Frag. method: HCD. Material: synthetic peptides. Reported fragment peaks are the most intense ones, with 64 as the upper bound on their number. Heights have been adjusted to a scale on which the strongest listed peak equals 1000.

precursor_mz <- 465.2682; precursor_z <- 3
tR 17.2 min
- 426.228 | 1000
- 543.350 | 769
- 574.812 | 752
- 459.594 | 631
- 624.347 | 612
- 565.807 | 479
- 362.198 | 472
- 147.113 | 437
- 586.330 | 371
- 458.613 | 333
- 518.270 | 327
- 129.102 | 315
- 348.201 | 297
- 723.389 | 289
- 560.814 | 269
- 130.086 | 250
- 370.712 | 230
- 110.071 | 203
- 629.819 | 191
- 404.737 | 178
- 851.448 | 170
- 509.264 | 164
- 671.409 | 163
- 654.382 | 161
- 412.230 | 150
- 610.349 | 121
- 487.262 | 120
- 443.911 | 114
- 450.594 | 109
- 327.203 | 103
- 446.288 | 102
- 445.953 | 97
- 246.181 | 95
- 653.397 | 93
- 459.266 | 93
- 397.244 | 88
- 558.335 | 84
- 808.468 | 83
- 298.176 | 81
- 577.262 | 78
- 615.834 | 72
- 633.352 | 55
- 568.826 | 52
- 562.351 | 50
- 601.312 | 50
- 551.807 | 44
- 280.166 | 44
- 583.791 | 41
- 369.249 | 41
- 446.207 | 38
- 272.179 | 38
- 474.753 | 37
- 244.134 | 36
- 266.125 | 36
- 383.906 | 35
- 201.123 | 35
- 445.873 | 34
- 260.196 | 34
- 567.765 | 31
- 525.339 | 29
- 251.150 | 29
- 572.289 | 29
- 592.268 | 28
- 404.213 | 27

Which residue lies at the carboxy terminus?
The residue is lysine (K).

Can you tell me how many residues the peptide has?
12 residues long.

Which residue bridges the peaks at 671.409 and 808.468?
The spacing comes out at 137.059. That corresponds to histidine (H), residue mass 137.059.

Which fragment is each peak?
147.11 [y1+ +K], 246.18 [y2+ +V], 543.35 [y5+ +PSL], 272.18 [y5++], 671.41 [y6+ +Q], 808.47 [y7+ +H], 404.74 [y7++], 568.83 [y10++ +TQV], 487.26 [b4+], 244.13 [b4++], 586.33 [b5+ +V], 723.39 [b6+ +H], 362.20 [b6++], 851.45 [b7+ +Q], 426.23 [b7++], 474.75 [b8++ +P], 518.27 [b9++ +S], 574.81 [b10++ +L], 624.35 [b11++ +V], 129.10 [y1-H2O+], 130.09 [y1-NH3+], 525.34 [y5-H2O+], 653.40 [y6-H2O+], 654.38 [y6-NH3+], 327.20 [y6-H2O++], 509.26 [b9-H2O++], 565.81 [b10-H2O++], 615.83 [b11-NH3++], 558.34 [a5+], 459.27 [p-H2O+++], 459.59 [p-NH3+++], 201.12 [int. SL], 266.13 [int. HQ], 280.17 [int. PSL-H2O], 298.18 [int. PSL], 397.24 [int. PSLV], 110.07 [imm(H)]

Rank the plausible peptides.
1. TRTQVHQPSLVK 99%

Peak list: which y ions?
y1, y2, y5, y6, y7 and y10.

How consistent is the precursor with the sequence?
Computed m/z 465.2685, giving -0.7 ppm error.

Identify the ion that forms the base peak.
For m/z 426.228, the assignment is b7++: the first 7 residues (TRTQVHQ), charge 2+.

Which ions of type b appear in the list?
b4, b5, b6, b7, b8, b9, b10 and b11.